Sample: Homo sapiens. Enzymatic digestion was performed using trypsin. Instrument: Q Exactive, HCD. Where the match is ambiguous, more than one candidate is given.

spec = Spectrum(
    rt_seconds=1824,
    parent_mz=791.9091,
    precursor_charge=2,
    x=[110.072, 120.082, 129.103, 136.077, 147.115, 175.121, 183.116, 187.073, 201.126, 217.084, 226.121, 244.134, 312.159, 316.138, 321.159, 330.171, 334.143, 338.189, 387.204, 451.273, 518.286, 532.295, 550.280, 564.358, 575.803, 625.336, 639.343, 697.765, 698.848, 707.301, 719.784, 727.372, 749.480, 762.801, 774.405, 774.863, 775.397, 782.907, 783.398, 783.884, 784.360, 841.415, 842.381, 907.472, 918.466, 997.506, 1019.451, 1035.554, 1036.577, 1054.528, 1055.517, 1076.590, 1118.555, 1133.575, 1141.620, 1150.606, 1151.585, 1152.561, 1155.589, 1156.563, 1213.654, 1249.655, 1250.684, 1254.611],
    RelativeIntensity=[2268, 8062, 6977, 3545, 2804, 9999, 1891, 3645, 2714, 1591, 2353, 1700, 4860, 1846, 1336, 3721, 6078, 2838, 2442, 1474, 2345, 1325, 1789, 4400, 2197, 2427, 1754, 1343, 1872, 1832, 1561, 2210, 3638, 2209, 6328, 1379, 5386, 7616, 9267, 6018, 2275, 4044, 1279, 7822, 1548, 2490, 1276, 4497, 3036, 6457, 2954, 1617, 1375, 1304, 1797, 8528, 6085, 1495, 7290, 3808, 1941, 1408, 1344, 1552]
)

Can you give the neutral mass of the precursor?
It is 1581.804 Da, since (m/z − 1.00728) × 2 gives that value.

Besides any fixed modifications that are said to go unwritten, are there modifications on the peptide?
The answer is no.

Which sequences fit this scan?
EGFVDKNNDLLYR
Certainty: confident, 99%

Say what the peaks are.
Imm-F	120.082
Imm-Y	136.077
y1	175.121
b2	187.073
b3-H2O	316.138
y2-NH3	321.159
b3	334.143
y2	338.189
y3	451.273
y8++	518.286
y4	564.358
y9++	575.803
y10++	625.336
y12++	727.372
precursor-H2O++	782.907
precursor-NH3++	783.398
y7	907.472
b9	1019.451
y8	1035.554
y9-NH3	1133.575
y9	1150.606
y10	1249.655

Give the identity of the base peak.
m/z: 175.121 | Ion: y1 | Description: the last residue (R), charge 1+

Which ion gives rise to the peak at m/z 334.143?
mz=334.143; ion=b3; description=the first 3 residues (EGF), charge 1+

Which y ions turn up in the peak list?
y1, y2, y3, y4, y7, y8, y9, y10 and y12.

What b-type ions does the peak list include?
b2, b3 and b9.